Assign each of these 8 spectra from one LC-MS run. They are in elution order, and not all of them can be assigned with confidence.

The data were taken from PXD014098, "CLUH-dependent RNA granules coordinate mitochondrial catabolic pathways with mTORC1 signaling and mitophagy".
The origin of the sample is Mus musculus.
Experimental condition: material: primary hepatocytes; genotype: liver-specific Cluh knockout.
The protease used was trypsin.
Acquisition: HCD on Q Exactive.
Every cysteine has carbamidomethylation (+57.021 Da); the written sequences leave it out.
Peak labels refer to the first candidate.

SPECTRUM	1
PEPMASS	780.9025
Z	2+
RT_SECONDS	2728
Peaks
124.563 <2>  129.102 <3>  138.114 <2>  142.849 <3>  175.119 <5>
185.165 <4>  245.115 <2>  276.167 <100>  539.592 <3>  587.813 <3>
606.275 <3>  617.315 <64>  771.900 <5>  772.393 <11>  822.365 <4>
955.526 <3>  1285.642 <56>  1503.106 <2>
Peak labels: [(276.167, "y2"), (617.315, "y11^2"), (1285.642, "b12"), (772.393, "precursor-17^2"), (771.900, "precursor-18^2"), (175.119, "y1"), (185.165, "a2"), (822.365, "y7"), (955.526, "b9")]
Proposed peptides:
1. IVDGRVVSETNDTR - 90%
Precursor mass error: +0.1 ppm
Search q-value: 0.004

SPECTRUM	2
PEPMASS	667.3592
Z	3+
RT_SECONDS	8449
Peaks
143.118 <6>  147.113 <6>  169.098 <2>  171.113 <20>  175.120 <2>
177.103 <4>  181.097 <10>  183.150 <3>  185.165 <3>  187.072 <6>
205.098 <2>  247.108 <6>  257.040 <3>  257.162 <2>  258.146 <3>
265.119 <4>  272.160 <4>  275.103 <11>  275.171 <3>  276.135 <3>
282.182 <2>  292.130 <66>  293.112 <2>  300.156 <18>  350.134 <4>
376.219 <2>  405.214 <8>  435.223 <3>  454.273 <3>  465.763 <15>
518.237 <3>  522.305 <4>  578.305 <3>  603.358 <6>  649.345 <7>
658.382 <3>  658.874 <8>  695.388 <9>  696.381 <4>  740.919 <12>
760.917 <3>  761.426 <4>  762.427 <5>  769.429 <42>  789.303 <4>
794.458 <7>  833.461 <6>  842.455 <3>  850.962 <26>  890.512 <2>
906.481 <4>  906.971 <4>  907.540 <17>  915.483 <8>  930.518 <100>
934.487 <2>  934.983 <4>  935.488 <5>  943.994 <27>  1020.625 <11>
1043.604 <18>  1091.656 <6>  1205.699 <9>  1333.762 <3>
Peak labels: [(769.429, "y13^2"), (943.994, "y16^2"), (850.962, "y14^2"), (171.113, "b2"), (300.156, "b3"), (907.540, "y7"), (740.919, "y12^2"), (1020.625, "y8"), (275.103, "int(EY-18)"), (1205.699, "y10"), (695.388, "y5"), (658.874, "y11-17^2"), (915.483, "y15^2"), (794.458, "y6"), (147.113, "y1"), (187.072, "int(GE)"), (603.358, "y10^2"), (247.108, "int(YT-18)"), (1091.656, "y9"), (143.118, "a2"), (935.488, "y16-17^2"), (177.103, "int(GF-28)"), (350.134, "int(GEY)"), (265.119, "int(YT)"), (906.481, "y15-18^2"), (906.971, "y15-17^2"), (272.160, "a3"), (934.983, "y16-18^2"), (258.146, "y2-17"), (842.455, "y14-17^2"), (1333.762, "y11"), (760.917, "y13-17^2"), (275.171, "y2"), (658.382, "y11-18^2"), (276.135, "int(FQ)"), (454.273, "y7^2"), (293.112, "int(EY)"), (257.162, "y2-18"), (205.098, "int(GF)"), (890.512, "y7-17"), (376.219, "y3")]
Proposed peptides:
1. LGEYGFQNAILVRYTQK - 99%
Precursor mass error: +1.5 ppm
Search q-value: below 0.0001
Further peaks fit a co-eluting peptide: YQIPALAQAGFR, charge 2, m/z 667.86; its peaks: y1 175.120, b2 292.130, b3 405.214, y5 578.305, y6 649.345, y7 762.427, y8 833.461, y9 930.518, y10 1043.604

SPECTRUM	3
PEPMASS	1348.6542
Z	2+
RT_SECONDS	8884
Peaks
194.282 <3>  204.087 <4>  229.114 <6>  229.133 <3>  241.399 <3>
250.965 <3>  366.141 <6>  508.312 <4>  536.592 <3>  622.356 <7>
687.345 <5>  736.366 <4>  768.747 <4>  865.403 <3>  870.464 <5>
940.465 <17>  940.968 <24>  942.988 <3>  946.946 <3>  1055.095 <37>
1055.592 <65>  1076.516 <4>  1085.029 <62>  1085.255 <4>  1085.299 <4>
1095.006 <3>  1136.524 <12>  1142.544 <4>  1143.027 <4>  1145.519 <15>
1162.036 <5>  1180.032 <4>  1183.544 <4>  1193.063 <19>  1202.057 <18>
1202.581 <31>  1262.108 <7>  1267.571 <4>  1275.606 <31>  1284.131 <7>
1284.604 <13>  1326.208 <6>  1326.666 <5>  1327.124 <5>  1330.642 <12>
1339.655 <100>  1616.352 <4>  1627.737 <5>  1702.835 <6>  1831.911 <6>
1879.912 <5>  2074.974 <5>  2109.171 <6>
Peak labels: [(1339.655, "precursor-18^2"), (1085.029, "y19^2"), (1275.606, "b23^2"), (1193.063, "b22-18^2"), (1202.057, "b22^2"), (1145.519, "b21^2"), (1136.524, "b21-18^2"), (622.356, "y5"), (1284.131, "y23^2"), (1702.835, "y15"), (1831.911, "y16"), (870.464, "y7"), (1627.737, "b15"), (2074.974, "b19"), (1267.571, "b12-18"), (736.366, "b7"), (1076.516, "y19-17^2"), (1142.544, "y20^2"), (1183.544, "y21-17^2"), (508.312, "y4"), (1095.006, "b20^2"), (865.403, "b8")]
Proposed peptides:
1. EALVDHAEEFSGRGEQATFNTLFK - 99%
Precursor mass error: +2.2 ppm
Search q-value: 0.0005

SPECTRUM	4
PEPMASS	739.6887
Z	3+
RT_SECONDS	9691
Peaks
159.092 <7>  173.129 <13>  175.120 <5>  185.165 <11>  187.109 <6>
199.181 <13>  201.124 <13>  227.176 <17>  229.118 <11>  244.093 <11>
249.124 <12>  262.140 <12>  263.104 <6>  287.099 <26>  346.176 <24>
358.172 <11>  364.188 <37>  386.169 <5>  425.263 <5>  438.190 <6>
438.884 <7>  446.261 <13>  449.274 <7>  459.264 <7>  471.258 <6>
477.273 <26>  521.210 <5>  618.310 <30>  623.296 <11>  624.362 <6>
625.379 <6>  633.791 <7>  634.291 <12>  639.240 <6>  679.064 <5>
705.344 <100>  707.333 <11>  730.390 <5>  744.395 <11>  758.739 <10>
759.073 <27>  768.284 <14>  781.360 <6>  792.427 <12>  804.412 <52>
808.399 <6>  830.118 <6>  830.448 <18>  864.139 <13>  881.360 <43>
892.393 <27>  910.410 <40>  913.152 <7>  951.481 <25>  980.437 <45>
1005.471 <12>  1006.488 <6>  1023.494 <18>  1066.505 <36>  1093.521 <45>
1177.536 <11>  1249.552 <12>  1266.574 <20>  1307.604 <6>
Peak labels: [(705.344, "y7"), (804.412, "y8"), (910.410, "b8"), (1066.505, "y10"), (618.310, "y6"), (892.393, "b8-18"), (951.481, "y9"), (1266.574, "b11"), (1023.494, "b9"), (446.261, "y4"), (201.124, "int(DL-28)"), (1249.552, "b11-17"), (262.140, "y2"), (249.124, "a2"), (1005.471, "b9-18"), (244.093, "int(QD)"), (707.333, "b12^2"), (623.296, "b5-18"), (1177.536, "y11-17"), (229.118, "int(DL)"), (633.791, "b11^2"), (263.104, "int(DF)"), (187.109, "int(VS)")]
Proposed peptides:
1. EFLHNGPDLQDFVSGDLADK - 90%
Precursor mass error: +2.6 ppm
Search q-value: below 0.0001

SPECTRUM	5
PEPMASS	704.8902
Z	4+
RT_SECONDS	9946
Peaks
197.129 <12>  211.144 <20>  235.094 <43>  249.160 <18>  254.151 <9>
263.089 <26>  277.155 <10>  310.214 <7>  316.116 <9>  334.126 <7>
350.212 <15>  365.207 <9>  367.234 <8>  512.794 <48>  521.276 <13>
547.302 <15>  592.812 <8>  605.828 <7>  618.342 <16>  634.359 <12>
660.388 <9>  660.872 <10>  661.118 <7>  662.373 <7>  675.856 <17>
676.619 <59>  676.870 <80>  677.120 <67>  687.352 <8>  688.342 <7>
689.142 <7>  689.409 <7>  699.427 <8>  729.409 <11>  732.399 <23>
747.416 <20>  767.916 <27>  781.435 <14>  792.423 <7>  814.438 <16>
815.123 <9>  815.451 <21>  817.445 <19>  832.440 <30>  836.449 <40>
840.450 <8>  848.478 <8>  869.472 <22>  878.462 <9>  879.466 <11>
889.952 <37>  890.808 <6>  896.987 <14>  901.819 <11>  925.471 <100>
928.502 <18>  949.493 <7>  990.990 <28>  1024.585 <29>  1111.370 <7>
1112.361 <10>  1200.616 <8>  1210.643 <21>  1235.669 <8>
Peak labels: [(676.870, "y25^4 iso1"), (677.120, "y25^4 iso2"), (676.619, "y25^4"), (512.794, "y9^2"), (836.449, "y23^3"), (1024.585, "y9"), (869.472, "y24^3"), (1210.643, "y11"), (747.416, "b14^2"), (211.144, "b2"), (817.445, "y22^3"), (814.438, "y7"), (350.212, "y6^2"), (896.987, "b17^2"), (901.819, "y25^3"), (254.151, "int(PVG)"), (699.427, "y6"), (367.234, "b4"), (662.373, "y12^2"), (310.214, "b3"), (605.828, "y11^2"), (890.808, "b25^3")]
Proposed peptides:
1. IPVGPETLGRIM(ox)NVIGEPIDERGPIK - 90%
Precursor mass error: +1.8 ppm
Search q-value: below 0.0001

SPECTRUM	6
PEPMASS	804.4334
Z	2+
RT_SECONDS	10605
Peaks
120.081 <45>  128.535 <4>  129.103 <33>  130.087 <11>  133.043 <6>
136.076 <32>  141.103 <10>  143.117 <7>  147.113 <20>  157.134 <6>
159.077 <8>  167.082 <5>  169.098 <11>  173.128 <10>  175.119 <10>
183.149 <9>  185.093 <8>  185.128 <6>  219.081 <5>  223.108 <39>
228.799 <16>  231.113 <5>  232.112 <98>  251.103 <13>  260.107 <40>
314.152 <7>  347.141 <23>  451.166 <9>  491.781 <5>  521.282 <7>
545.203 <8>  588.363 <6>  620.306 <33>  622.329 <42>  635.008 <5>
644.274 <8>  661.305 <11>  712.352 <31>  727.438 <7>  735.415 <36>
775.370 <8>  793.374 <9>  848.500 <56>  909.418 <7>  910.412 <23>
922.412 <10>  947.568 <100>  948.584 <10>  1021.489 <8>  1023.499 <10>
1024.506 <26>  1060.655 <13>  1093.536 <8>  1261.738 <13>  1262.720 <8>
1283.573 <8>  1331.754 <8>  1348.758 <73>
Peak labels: [(947.568, "y8"), (232.112, "a2"), (1348.758, "y12"), (848.500, "y7"), (120.081, "Imm-F"), (622.329, "y5"), (260.107, "b2"), (735.415, "y6"), (347.141, "b3"), (1261.738, "y11"), (1060.655, "y9"), (661.305, "b6"), (175.119, "y1"), (644.274, "b6-17"), (521.282, "y4"), (133.043, "a1")]
Proposed peptides:
1. CVSSNIVLLTQAFR - 99%
Precursor mass error: +1.3 ppm
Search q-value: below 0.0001

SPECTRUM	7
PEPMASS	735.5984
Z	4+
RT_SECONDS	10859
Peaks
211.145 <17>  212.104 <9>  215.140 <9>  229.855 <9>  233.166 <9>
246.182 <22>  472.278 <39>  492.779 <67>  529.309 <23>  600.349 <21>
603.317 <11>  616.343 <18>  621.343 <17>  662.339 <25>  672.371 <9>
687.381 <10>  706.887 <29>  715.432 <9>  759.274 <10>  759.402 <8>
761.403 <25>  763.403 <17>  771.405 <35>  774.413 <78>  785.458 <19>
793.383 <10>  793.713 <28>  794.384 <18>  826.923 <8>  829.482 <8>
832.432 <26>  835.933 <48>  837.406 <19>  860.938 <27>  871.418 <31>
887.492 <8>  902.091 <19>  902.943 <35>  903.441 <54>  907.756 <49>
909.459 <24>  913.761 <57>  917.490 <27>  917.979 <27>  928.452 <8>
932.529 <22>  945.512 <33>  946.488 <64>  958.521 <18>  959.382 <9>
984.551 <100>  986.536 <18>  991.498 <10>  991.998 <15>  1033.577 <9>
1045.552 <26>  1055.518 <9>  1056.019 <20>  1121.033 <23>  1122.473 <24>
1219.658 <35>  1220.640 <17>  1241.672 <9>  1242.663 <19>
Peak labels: [(913.761, "y22^3"), (835.933, "y14^2"), (472.278, "y4"), (771.405, "y13^2"), (706.887, "y12^2"), (909.459, "y15^2"), (1122.473, "b9"), (1121.033, "y18^2"), (246.182, "y2"), (1056.019, "y17^2 iso1"), (1242.663, "y10"), (793.383, "y19^3"), (1055.518, "y17^2"), (826.923, "y14-18^2")]
Proposed peptides:
1. SIETMHMEYFEEAVNYLRSHPEVK - 99%
Precursor mass error: +0.5 ppm
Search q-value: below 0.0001

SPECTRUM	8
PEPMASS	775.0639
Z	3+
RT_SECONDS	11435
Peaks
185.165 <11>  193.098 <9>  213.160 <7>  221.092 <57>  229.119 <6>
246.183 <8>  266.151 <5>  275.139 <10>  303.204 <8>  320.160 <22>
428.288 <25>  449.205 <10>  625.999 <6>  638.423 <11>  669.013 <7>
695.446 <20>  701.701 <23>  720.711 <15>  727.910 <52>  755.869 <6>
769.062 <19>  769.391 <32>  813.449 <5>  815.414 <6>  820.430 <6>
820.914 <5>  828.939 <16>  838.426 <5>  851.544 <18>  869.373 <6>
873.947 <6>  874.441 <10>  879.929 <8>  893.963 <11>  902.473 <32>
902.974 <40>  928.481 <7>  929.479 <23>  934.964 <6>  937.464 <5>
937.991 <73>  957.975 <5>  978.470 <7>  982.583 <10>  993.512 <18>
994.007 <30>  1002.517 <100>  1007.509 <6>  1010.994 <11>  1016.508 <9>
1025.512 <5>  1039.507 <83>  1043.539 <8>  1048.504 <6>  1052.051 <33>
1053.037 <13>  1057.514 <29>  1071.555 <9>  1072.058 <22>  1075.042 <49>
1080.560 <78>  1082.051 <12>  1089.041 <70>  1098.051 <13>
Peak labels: [(1002.517, "y17^2"), (1039.507, "b18^2"), (1080.560, "y19^2"), (937.991, "y16^2"), (1089.041, "b19^2"), (221.092, "b2"), (727.910, "y12^2"), (902.974, "y15^2 iso1"), (1052.051, "y18^2"), (902.473, "y15^2"), (769.391, "precursor-17^3"), (994.007, "y17-17^2"), (929.479, "y16-17^2"), (701.701, "y18^3"), (320.160, "b3"), (1072.058, "y19-17^2"), (769.062, "precursor-18^3"), (993.512, "y17-18^2"), (828.939, "y14^2"), (720.711, "y19^3"), (893.963, "y15-17^2"), (1010.994, "b17^2"), (449.205, "b4"), (193.098, "a2"), (1071.555, "y19-18^2"), (246.183, "y2"), (1043.539, "y18-17^2"), (303.204, "y3"), (820.430, "y14-17^2"), (229.119, "int(VE)"), (755.869, "b13^2"), (869.373, "b8"), (937.464, "b16^2"), (813.449, "y7")]
Proposed peptides:
1. YGVEAFSDSLRREISYFGVK - 50%
2. YGVEAFSDSLRRELSYFGVK - 50%
The sequence fits with Ile and with Leu.
Further peaks fit a co-eluting peptide: IVSWSQAGVEPSVMGVGPIPAIK, charge 3, m/z 774.76; its peaks: b2 213.160, y4 428.288, y6 638.423, y7 695.446, y10 982.583